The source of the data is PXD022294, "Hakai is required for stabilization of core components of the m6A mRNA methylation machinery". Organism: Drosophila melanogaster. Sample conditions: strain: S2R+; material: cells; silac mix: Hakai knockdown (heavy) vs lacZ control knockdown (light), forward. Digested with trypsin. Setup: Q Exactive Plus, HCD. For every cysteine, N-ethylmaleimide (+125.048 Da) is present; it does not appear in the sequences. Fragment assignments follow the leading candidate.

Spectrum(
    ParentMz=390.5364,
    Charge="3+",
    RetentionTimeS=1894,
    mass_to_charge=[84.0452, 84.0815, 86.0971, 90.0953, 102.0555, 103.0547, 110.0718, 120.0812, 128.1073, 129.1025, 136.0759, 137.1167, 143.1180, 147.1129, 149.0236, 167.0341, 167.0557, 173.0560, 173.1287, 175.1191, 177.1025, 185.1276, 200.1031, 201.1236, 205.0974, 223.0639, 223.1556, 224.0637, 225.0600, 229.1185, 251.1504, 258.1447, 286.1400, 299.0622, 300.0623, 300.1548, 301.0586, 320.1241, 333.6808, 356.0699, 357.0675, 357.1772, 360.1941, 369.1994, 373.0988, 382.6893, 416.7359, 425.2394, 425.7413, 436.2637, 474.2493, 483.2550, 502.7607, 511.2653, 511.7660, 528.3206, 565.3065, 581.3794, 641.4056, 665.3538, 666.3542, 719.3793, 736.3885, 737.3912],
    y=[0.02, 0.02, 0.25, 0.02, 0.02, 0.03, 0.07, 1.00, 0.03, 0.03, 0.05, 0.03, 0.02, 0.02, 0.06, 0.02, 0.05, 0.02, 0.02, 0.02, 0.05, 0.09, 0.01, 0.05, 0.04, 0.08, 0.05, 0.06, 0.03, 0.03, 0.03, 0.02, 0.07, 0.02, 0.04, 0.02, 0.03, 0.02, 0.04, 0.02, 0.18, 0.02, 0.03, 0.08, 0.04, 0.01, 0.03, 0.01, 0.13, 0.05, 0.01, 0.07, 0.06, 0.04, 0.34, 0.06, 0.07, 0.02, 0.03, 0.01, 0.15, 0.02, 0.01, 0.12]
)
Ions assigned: 84.05 [immonium E-H2O] | 86.10 [immonium L/I] | 102.06 [immonium E] | 120.08 [immonium F] | 173.06 [internal-GD] | 177.10 [a2] | 185.13 [y1] | 201.12 [internal-DL-CO] | 205.10 [b2] | 229.12 [internal-DL] | 286.14 [internal-GDL] | 300.15 [y2] | 320.12 [b3] | 333.68 [y5 2+] | 357.18 [internal-GDLA] | 360.19 [y6-H2O 2+] | 369.20 [y6 2+] | 416.74 [y7-H2O 2+] | 425.74 [y7 2+] | 436.26 [y3] | 474.25 [y8-H2O 2+] | 483.26 [y8 2+] | 502.76 [y9-H2O 2+] | 511.77 [y9 2+] | 565.31 [y4] | 666.35 [y5] | 719.38 [y6-H2O] | 737.39 [y6]
Top hit: FGDLATEK(+8)DR(+10)
Match confidence: firm, 99%
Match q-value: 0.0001; Protein match: Chaperone Ric-8 (ric8a, Q9W358); Residues: 268-277; Measured neutral mass: 1168.587 Da; Order not fixed by the main ion series: none